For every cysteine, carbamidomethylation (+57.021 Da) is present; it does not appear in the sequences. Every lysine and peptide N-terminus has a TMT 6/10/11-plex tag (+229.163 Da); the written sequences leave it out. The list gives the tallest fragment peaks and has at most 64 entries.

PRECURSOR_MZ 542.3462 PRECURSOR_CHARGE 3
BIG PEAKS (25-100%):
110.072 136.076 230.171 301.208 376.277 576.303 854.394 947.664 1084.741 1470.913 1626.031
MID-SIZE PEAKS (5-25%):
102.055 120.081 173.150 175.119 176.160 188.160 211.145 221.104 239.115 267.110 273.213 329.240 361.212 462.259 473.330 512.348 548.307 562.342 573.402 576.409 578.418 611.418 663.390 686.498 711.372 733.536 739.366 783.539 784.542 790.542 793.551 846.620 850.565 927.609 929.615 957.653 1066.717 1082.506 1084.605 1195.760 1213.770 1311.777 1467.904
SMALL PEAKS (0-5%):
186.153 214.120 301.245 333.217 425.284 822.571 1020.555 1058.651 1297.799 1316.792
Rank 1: VKYLTGEK (probable)
Modified residues: only the fixed ones
Formula: C67[13C]12H132N13[15N]3O19
Calculated mass: 1624.0168 Da
Error: -0.0 ppm
Matched intensity: 22%
Backbone bonds with an ion: 6 of 7
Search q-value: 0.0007
Organism: Homo sapiens
Peak assignments: 102.055 is imm. E | 136.076 is imm. Y | 230.171 is cleaved tag | 301.245 is a1 | 329.240 is b1 | 376.277 is y1 | 425.284 is b3 2+ | 562.342 is y3 | 663.390 is y4 | 686.498 is b2

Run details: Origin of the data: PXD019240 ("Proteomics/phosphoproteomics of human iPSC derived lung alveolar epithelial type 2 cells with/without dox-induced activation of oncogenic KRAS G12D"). Source organism: Homo sapiens. Peptides were produced with trypsin as the protease. The instrument was Q Exactive HF-X. Charge deconvolution was applied to those fragments whose charge was readable.